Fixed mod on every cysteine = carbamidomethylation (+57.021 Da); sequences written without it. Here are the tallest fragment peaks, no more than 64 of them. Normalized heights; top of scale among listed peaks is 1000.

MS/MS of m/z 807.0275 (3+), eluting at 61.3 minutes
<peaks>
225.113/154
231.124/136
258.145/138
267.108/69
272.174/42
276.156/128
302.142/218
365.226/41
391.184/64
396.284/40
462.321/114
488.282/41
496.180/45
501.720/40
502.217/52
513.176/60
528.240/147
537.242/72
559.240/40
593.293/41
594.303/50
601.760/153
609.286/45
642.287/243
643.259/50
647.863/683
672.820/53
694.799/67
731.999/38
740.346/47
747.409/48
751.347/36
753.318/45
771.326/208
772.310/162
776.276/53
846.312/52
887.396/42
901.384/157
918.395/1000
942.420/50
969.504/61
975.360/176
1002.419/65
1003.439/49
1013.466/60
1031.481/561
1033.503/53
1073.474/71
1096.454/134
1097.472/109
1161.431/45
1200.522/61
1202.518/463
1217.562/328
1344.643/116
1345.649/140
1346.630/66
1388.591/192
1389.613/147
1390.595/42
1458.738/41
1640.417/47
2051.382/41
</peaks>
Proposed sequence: VKHEMDFDAEWLFENHDEK
Match confidence: secure
Molecular formula: C108H151N27O35S | Order not fixed by the main ion series: V1-K2, E4-D6, E18-K19
Annotated peaks: y2 +EK = 276.156; y3 +D = 391.184; y4 +H = 528.240; y5 +N = 642.287; y6 +E = 771.326; y7 +F = 918.395; y8 +L = 1031.481; y9 +W = 1217.562; y9++ = 609.286; y17++ = 1096.454; b3 +VKH = 365.226; b6 +EMD = 740.346; b7 +F = 887.396; b8 +D = 1002.419; b8++ = 501.720; b9 +A = 1073.474; b9++ = 537.242; b10 +E = 1202.518; b10++ = 601.760; b11 +W = 1388.591; b11++ = 694.799; b12++ +L = 751.347; y2-H2O = 258.145; y6-H2O = 753.318; y7-NH3 = 901.384; y8-H2O = 1013.466; y9-NH3 = 1200.522; int. HE = 267.108; int. ENHD = 496.180; int. HEMD = 513.176

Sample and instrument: Organism of origin: Homo sapiens. Conditions of this sample: strain: U2OS; treatment: untreated; time: 0 h; extract: His10-SUMO-2 conjugate purification (denaturing). Enzyme: trypsin. The data were collected using HCD fragmentation.